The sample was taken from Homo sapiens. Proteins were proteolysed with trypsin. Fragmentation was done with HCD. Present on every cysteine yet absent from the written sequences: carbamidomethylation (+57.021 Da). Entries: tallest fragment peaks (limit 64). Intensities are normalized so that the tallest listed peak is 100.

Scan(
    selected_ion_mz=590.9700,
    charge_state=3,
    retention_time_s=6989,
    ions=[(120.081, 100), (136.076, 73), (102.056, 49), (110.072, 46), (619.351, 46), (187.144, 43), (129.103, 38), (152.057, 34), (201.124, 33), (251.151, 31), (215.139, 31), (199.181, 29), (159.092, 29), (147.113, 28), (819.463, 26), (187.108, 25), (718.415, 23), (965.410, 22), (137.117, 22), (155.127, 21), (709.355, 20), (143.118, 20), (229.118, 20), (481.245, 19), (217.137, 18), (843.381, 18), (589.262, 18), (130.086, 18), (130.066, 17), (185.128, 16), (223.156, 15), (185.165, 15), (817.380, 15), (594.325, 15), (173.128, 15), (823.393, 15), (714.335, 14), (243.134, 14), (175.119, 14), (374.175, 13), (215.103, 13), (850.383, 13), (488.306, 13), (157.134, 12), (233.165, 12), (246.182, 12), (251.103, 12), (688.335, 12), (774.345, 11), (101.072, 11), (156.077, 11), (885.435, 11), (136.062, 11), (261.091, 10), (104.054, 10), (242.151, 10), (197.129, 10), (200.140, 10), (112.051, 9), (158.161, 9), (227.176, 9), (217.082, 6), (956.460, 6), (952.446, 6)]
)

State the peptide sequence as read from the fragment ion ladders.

Charge 3+ and m/z 590.9700 put the neutral mass of the precursor at 1769.888 Da.

We read the y series from the C-terminus, starting from water plus a proton (19.018):
y1 147.113: +128.095 = K
y2 246.182: +99.069 = V
y4 488.306: +242.124 = a gap that could be E + L/I, or K + N
y5 619.351: +131.045 = M
y6 718.415: +99.064 = V
y7 819.463: +101.048 = T
Beyond the last y ion, up to the whole peptide (MH+): 951.43 = a gap, not read here

b-ion series, N-terminus onward, starting at 1.007 (a proton):
b2 251.151: +250.144 = a gap that could be H + L/I
b4 481.245: +230.094 = a gap that could be E + T, or M + V
b5 594.325: +113.080 = L/I
b6 709.355: +115.030 = D
b7 823.393: +114.038 = N
b8 952.446: +129.053 = E

What the steps support is [gap 250.144][gap 230.094]LDNETVM[gap 242.124]VK; they leave the rest open. L is written for L/I.

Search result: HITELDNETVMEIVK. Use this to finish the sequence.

250.144 Da is HI, whose residues add up to 250.143.
230.094 Da is TE, whose residues add up to 230.090.
242.124 Da is EI, whose residues add up to 242.127.
Total: 1769.887 Da calculated, 1769.888 Da from the precursor.

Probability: 99%
Matched peaks: 147.113 y1, 246.182 y2, 488.306 y4, 619.351 y5, 718.415 y6, 819.463 y7, 251.151 b2, 481.245 b4, 594.325 b5, 709.355 b6, 823.393 b7, 952.446 b8, 129.103 y1-H2O, 130.086 y1-NH3, 223.156 a2, 374.175 MEI internal, 102.056 immonium E, 104.054 immonium M, 110.072 immonium H